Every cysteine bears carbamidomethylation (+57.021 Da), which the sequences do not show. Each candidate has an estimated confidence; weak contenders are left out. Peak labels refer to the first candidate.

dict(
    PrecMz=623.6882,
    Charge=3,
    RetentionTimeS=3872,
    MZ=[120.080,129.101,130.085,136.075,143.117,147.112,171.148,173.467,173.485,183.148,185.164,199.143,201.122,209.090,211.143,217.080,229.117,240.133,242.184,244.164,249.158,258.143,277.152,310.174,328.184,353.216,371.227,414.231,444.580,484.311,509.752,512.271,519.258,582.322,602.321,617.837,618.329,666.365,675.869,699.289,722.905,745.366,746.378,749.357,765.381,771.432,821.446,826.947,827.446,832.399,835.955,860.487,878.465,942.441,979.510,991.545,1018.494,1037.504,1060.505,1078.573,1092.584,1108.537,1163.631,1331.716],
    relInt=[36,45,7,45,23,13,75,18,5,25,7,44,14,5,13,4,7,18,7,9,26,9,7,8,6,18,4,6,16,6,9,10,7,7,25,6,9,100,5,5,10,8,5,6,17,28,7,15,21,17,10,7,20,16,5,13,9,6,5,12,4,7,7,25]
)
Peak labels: 147.11 is y1, 310.17 is y2, 512.27 is y4, 979.51 is y8, 1092.58 is y9, 1163.63 is y10, 582.32 is y10²⁺, 617.84 is y11²⁺, 1331.72 is y12, 666.37 is y12²⁺, 722.91 is y13²⁺, 771.43 is y14²⁺, 835.96 is y15²⁺, 199.14 is b2, 328.18 is b3, 129.10 is y1-H2O, 130.09 is y1-NH3, 826.95 is y15-H2O²⁺, 827.45 is y15-NH3²⁺, 171.15 is a2, 183.15 is int(PL-CO), 201.12 is int(VE-CO), 211.14 is int(PL), 217.08 is int(DT), 229.12 is int(VE), 240.13 is int(PAA), 353.22 is int(LPAA), 136.08 is imm. Y
Match: VVEPLPAALVRPDTTYK
Est. probability: 0.99
Alternative assignments: none in contention
Modified residues: none
Elemental formula: C86H141N21O25
Theoretical neutral mass: 1868.0407 Da
Error: +1.1 ppm
Bond coverage: 11 of 16
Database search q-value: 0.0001

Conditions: The specimen is from Labeo rohita. Experimental condition: material: intestine tissue; treatment: vehicle (PBS injection); time: 48 hours post infection. The proteins were cleaved with trypsin. Fragment spectra were generated by HCD and measured on Orbitrap Fusion.